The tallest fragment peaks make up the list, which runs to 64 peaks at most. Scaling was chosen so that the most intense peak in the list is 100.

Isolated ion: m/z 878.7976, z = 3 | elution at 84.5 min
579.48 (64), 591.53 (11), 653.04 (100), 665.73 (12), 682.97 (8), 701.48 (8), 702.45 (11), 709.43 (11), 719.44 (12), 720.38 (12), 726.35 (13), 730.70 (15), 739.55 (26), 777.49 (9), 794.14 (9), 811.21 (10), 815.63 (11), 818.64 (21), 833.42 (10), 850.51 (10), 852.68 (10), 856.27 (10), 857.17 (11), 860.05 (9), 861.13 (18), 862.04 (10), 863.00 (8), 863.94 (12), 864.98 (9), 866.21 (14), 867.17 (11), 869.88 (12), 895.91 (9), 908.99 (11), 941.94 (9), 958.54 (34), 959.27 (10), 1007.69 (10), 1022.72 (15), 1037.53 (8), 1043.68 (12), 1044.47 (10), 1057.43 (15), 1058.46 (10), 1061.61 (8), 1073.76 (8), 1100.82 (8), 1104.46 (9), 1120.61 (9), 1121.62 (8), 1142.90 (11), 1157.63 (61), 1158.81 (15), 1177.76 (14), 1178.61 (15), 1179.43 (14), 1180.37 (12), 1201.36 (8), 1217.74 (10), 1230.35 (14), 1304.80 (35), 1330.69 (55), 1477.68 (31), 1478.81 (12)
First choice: GNYTLGIQEQIIFPEINIDSITR (90%)
PTMs: none
Calculated monoisotopic mass: 2633.3701 Da
Share of listed intensity explained: 54%
Bond coverage: 8 of 22
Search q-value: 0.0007
Protein: Large ribosomal subunit protein uL5 (rplE, Q8A488)
Protein's organism: Bacteroides thetaiotaomicron
Stretches of unproven order: G1-I7, Q8-Q10, P14-E15, N17-I18, D19-R23
Ion assignments: 591.53 = y5 | 818.64 = y7 | 1157.63 = y10 | 579.48 = y10++ | 1304.80 = y11 | 653.04 = y11++ | 709.43 = y12++ | 958.54 = y16++ | 719.44 = b7 | 1104.46 = b10 | 1217.74 = b11 | 1330.69 = b12 | 1477.68 = b13 | 739.55 = b13++ | 852.68 = b15++ | 908.99 = b16++ | 1022.72 = b18++ | 702.45 = b7-NH3 | 1158.81 = y10 iso1 | 1478.81 = b13 iso1

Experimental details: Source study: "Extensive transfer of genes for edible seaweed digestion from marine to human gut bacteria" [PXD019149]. The sample was prepared from Bacteroides thetaiotaomicron. Sample conditions: strain: 3731. Protease: trypsin. The spectra come from LTQ Orbitrap Classic, and fragmentation was by CID. Fragment tolerance: 0.5 m/z.